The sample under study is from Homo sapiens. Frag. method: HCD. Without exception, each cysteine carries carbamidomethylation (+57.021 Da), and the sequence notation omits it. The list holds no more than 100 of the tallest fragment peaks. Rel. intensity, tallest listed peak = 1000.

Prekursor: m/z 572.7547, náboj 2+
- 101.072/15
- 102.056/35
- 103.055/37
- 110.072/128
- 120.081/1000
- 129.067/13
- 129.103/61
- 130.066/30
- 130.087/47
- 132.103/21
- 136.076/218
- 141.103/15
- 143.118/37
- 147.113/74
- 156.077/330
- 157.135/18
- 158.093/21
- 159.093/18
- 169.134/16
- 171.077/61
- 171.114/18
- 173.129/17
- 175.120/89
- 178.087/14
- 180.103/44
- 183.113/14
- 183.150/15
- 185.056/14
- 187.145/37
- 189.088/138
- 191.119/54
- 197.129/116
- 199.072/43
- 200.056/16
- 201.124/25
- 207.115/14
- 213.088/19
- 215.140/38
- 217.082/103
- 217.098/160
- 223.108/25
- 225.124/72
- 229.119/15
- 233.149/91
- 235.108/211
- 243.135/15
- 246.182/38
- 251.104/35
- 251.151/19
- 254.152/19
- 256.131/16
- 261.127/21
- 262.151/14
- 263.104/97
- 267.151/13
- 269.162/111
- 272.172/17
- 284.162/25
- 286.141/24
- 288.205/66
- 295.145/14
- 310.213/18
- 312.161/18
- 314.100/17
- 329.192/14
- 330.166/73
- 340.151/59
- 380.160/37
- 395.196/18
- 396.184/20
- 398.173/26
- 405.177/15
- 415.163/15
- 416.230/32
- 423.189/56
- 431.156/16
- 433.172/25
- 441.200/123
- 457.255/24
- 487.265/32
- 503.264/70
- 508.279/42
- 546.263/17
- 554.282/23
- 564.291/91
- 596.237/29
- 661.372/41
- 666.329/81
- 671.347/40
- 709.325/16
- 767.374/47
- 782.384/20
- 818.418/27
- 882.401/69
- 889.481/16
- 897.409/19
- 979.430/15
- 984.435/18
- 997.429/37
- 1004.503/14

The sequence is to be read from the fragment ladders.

Precursor m/z 572.7547, charge 2+, neutral mass 1143.495 Da.

Starting from water plus a proton (19.018), the y series reads from the C-terminus:
y1 156.077: +137.059 = H
y2 269.162: +113.085 = L/I
y3 416.230: +147.068 = F
y4 503.264: +87.034 = S
y5 666.329: +163.065 = Y
y6 767.374: +101.045 = T
y7 882.401: +115.027 = maybe D
y8 997.429: +115.028 = D
From the last y ion to the intact peptide (MH+): 147.07 = F

So far the sequence reads FD<115.027>TYSFLH, with masses in place of the unread parts. I and L are not distinguished.

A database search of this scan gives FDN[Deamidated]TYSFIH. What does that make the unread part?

Gap 115.027 -> N[Deamidated] (115.027)
Whole peptide: calculated 1143.487 Da, measured 1143.495.

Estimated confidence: secure
Fragment assignments: y1 at 156.077; y2 at 269.162; y3 at 416.230; y4 at 503.264; y5 at 666.329; y6 at 767.374; y7 at 882.401; y8 at 997.429; b2 at 263.104; y2-H2O at 251.151; a2 at 235.108; int. N[Deamidated]T-CO at 189.088; int. N[Deamidated]T-H2O at 199.072; int. N[Deamidated]T at 217.082; int. YS-CO at 223.108; int. YS at 251.104; int. YSF-H2O at 380.160; int. YSF at 398.173; imm. H at 110.072; imm. F at 120.081; imm. Y at 136.076